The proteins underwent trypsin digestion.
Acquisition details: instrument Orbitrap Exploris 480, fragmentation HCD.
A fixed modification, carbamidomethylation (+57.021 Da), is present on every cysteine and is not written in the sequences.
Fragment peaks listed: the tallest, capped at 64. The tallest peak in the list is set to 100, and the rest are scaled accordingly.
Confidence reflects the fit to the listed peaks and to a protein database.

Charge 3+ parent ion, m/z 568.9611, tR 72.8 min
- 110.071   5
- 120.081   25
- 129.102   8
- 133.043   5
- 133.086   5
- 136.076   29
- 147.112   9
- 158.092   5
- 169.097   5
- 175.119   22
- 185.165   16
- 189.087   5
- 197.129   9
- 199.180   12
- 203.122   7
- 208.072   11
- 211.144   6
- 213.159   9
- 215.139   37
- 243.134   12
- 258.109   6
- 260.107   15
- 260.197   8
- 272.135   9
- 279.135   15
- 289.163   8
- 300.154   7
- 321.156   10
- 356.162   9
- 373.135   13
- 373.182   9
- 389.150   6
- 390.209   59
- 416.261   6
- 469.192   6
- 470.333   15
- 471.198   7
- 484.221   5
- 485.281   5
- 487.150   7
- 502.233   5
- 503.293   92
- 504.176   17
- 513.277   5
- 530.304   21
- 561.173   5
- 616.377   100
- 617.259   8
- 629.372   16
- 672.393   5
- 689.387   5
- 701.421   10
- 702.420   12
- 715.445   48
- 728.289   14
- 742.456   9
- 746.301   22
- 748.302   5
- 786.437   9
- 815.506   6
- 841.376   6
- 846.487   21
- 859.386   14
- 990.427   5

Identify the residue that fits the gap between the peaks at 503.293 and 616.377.
That is a gap of 113.084, so it matches leucine or isoleucine (L/I) (residue mass 113.084).

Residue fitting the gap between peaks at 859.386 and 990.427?
The interval measures 131.041 and matches methionine (M), residue mass 131.040.

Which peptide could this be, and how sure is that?
EIMQEDIMVLITNR [very high]

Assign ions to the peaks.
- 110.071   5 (?)
- 120.081   25 (?)
- 129.102   8 (?)
- 133.043   5 (?)
- 133.086   5 (?)
- 136.076   29 (?)
- 147.112   9 (?)
- 158.092   5 (y1-NH3)
- 169.097   5 (?)
- 175.119   22 (y1)
- 185.165   16 (internal VL-CO)
- 189.087   5 (?)
- 197.129   9 (?)
- 199.180   12 (?)
- 203.122   7 (?)
- 208.072   11 (?)
- 211.144   6 (?)
- 213.159   9 (internal VL)
- 215.139   37 (a2)
- 243.134   12 (b2)
- 258.109   6 (internal QE)
- 260.107   15 (internal MQ)
- 260.197   8 (?)
- 272.135   9 (y2-NH3)
- 279.135   15 (?)
- 289.163   8 (y2)
- 300.154   7 (?)
- 321.156   10 (?)
- 356.162   9 (b3-H2O)
- 373.135   13 (internal QED)
- 373.182   9 (y3-NH3)
- 389.150   6 (internal MQE)
- 390.209   59 (y3)
- 416.261   6 (?)
- 469.192   6 (?)
- 470.333   15 (?)
- 471.198   7 (?)
- 484.221   5 (b4-H2O)
- 485.281   5 (y4-H2O)
- 487.150   7 (?)
- 502.233   5 (b4)
- 503.293   92 (y4)
- 504.176   17 (internal MQED)
- 513.277   5 (?)
- 530.304   21 (?)
- 561.173   5 (?)
- 616.377   100 (y5)
- 617.259   8 (?)
- 629.372   16 (?)
- 672.393   5 (?)
- 689.387   5 (?)
- 701.421   10 (?)
- 702.420   12 (?)
- 715.445   48 (y6)
- 728.289   14 (b6-H2O)
- 742.456   9 (?)
- 746.301   22 (b6)
- 748.302   5 (?)
- 786.437   9 (?)
- 815.506   6 (?)
- 841.376   6 (b7-H2O)
- 846.487   21 (y7)
- 859.386   14 (b7)
- 990.427   5 (b8)

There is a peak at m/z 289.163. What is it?
m/z 289.163 = y2; the last 2 residues (NR), charge 1+.

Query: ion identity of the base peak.
The m/z 616.377 peak is y5, meaning the last 5 residues (LITNR), charge 1+.

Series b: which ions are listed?
b2, b4, b6, b7 and b8.